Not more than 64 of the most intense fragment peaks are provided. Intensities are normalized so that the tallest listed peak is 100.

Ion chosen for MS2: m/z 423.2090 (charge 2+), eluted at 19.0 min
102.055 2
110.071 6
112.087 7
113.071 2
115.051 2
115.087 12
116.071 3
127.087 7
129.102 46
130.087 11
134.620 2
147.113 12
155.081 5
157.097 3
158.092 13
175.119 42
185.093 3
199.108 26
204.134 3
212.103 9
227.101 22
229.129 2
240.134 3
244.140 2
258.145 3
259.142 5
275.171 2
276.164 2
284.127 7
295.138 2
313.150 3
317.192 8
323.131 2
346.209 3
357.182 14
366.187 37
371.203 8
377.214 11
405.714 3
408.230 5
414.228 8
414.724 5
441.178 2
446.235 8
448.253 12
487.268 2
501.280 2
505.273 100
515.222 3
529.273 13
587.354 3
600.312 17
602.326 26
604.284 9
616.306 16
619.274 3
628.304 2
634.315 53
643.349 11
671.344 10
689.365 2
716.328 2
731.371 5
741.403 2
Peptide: GGPEGATTR
Posterior probability: 0.99
Modifications: none
Molecular formula: C33H56N12O14
Error: -0.5 ppm
Cleavages seen: 7 of 8
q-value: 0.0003
Observed mass: 844.403 Da
Marked peaks: imm. E (102.055) | imm. R-NH3 (112.087) | b2 (115.051) | internal GP-CO (127.087) | internal GP (155.081) | y1-NH3 (158.092) | y1 (175.119) | internal PE-CO (199.108) | b3 (212.103) | internal PE (227.101) | y2-NH3 (259.142) | y2 (276.164) | b4-H2O (323.131) | y7-H2O++ (357.182) | y7++ (366.187) | y3 (377.214) | y4 (448.253) | y5-H2O (487.268) | y5 (505.273) | y6-H2O (616.306) | y6 (634.315) | y7 (731.371)
Another precursor seems to contribute: SRGVEAAR, 2+, precursor 423.23. Ions: b2 (244.140) | y3 (317.192) | y4 (446.235) | b5 (529.273) | b6 (600.312) | y6 (602.326) | b7 (671.344)

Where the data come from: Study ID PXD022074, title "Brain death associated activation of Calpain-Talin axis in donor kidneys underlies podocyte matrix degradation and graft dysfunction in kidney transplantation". The sample was taken from Homo sapiens. Experimental condition: run type: fraction series; material: kidney cortex biopsy, pooled; fraction: gel slice 12. The proteins underwent trypsin digestion. The mass spectrometer was Q Exactive HF.